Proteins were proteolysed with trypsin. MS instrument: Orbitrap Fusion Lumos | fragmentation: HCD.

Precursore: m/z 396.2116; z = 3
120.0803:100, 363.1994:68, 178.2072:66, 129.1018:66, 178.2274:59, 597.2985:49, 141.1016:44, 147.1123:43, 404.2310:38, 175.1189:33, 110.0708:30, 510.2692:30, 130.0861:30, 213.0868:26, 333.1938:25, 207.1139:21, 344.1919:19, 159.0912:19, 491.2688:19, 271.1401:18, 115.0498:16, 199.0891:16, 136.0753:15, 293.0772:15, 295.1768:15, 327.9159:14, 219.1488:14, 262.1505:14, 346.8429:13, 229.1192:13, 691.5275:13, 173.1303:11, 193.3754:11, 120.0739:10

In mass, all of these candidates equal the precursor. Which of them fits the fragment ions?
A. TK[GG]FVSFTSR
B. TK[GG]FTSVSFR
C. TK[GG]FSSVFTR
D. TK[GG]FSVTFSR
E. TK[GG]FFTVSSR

Choice A, TK[GG]FVSFTSR.

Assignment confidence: very strong
Annotated peaks:
imm. F: 120.0803
y1: 175.1189
y2: 262.1505
b2: 344.1919
y3: 363.1994
b3: 491.2688
y4: 510.2692
y5: 597.2985